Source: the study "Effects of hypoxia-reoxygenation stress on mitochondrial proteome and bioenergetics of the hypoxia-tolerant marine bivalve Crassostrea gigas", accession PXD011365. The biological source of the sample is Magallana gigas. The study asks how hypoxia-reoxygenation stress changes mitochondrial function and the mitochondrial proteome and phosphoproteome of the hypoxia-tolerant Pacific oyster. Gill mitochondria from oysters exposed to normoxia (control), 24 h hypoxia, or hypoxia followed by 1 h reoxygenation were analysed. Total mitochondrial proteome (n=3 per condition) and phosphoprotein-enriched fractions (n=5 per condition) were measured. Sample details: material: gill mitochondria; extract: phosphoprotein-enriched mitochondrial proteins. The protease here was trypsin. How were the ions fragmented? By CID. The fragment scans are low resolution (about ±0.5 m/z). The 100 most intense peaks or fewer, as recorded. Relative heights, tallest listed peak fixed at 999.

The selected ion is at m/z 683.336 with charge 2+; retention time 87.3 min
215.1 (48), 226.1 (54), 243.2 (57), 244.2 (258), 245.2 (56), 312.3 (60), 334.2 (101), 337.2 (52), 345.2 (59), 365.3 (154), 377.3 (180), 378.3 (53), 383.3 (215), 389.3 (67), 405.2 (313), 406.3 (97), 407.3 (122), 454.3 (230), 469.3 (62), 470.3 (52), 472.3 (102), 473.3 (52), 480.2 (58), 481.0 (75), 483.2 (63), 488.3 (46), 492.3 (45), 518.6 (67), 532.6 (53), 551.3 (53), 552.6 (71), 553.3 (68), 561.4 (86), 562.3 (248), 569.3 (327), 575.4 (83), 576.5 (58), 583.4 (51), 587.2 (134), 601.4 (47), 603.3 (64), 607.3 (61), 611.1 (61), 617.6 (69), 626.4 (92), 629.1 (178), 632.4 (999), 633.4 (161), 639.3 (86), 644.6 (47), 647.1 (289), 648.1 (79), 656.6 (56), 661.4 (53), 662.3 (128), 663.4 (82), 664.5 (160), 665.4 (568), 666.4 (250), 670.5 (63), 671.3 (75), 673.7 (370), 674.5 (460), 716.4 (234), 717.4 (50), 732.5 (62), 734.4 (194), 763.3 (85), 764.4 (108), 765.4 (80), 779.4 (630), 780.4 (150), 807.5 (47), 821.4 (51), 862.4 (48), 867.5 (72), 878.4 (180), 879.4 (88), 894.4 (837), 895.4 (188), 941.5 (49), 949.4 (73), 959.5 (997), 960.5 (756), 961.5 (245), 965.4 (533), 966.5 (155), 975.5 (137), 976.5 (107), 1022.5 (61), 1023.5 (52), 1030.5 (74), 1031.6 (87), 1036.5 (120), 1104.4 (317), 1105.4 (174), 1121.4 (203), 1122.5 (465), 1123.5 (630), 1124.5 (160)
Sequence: EISAADFPQYPK (confidence 0.99)
Elemental formula: C63H92N14O20
Monoisotopic mass: 1364.6612 Da
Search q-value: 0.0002
What each peak is:
215.1  a2
243.2  b2
244.2  y2
312.3  b3-H2O
383.3  b4-H2O
389.3  y3-H2O
407.3  y3
454.3  b5-H2O
472.3  b5
562.3  y10 2+
569.3  b6-H2O
587.2  b6
632.4  y5
633.4  y5 M+1
674.5  precursor-H2O 2+
716.4  b7-H2O
717.4  b7-H2O M+1
734.4  b7
779.4  y6
780.4  y6 M+1
894.4  y7
895.4  y7 M+1
941.5  b9-H2O
959.5  b9
960.5  b9 M+1
965.4  y8
966.5  y8 M+1
1036.5  y9
1104.4  b10-H2O
1105.4  b10-H2O M+1
1122.5  b10
1123.5  y10
1124.5  y10 M+1